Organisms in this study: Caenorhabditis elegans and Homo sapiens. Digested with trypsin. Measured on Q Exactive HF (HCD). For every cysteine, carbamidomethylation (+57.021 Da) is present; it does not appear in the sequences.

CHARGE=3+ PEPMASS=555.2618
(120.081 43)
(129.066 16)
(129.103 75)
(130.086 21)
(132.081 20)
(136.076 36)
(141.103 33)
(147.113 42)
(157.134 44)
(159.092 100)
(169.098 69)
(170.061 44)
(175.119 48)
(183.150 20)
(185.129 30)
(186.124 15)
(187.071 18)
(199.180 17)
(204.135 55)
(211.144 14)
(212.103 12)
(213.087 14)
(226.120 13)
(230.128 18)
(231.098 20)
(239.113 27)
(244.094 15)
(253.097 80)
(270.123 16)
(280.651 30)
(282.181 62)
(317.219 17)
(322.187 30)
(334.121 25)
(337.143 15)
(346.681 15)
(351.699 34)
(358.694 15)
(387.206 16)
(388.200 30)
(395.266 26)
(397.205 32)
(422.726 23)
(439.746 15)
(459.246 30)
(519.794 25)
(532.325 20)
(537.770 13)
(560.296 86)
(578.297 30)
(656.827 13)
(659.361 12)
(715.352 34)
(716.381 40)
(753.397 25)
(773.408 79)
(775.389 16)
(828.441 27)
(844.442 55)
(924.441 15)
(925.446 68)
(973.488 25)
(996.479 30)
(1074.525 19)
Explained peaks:
120.081 → Imm-F
159.092 → Imm-W
175.119 → y1
230.128 → y3^2
270.123 → b2-CH4SO
280.651 → y4^2
322.187 → y2
334.121 → b2
358.694 → y6^2
387.206 → y7^2
422.726 → y8^2
459.246 → y3
537.770 → y10^2
560.296 → y4
656.827 → y12-H2O^2
659.361 → y5
716.381 → y6
773.408 → y7
844.442 → y8
973.488 → y9
1074.525 → y10
Top hit: WM[Oxidation]QQTEAGGVTHFR [99%]
Modifications: oxidation on M2
Molecular formula: C72H106N22O22S
Monoisotopic mass: 1662.7573 Da
Precursor mass error: +3.8 ppm
Explained intensity: 36%
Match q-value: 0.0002
Protein match: Pre-mRNA-splicing factor 8 homolog (prp-8, P34369)
Position in protein: 1334-1347
Neutral mass: 1662.764 Da